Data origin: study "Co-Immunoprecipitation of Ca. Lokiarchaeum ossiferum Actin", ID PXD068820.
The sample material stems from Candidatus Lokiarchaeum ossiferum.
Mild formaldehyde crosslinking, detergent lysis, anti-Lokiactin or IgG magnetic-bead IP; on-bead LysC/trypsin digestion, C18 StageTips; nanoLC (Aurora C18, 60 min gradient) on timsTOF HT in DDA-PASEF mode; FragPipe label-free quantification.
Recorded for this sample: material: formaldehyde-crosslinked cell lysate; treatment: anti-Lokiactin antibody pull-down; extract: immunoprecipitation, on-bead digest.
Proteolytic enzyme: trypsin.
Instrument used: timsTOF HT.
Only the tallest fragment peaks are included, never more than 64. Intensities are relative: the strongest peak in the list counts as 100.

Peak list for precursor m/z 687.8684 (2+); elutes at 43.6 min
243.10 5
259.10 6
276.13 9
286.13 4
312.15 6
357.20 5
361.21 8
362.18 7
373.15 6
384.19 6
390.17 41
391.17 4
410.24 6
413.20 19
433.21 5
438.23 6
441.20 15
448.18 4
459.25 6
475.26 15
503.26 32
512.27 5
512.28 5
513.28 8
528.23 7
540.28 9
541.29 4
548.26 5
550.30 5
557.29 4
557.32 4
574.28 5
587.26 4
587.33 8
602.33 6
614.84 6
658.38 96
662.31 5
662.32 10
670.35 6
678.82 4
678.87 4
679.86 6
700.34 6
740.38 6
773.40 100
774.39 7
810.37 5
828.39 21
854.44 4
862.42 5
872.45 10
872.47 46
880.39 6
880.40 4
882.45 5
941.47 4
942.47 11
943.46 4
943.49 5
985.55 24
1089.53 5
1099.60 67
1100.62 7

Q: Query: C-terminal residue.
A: Lysine (K).

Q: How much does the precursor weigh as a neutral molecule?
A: 1373.722 Da. Working: subtract the proton mass 1.00728 from the m/z, then multiply by 2.

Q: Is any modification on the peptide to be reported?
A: No, there is none to report.

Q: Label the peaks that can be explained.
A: 361.21 = y3 | 658.38 = y6 | 773.40 = y7 | 872.47 = y8 | 985.55 = y9 | 1099.60 = y10 | 550.30 = y10^2 | 276.13 = b2 | 390.17 = b3 | 503.26 = b4 | 602.33 = b5 | 541.29 = y10-H2O^2 | 373.15 = b3-NH3 | 362.18 = a3 | 475.26 = a4 | 678.87 = p-H2O^2 | 413.20 = int DPSI

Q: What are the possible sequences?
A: {"FQNLVDPSIDVK": "very strong, 99%"}

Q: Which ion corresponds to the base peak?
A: m/z 773.40 represents y7, namely the last 7 residues (DPSIDVK), charge 1+.

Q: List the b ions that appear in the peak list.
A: b2, b3, b4 and b5.

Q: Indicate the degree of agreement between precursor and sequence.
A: Calc. m/z 687.8668, error +2.3 ppm.

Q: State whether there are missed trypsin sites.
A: No, none.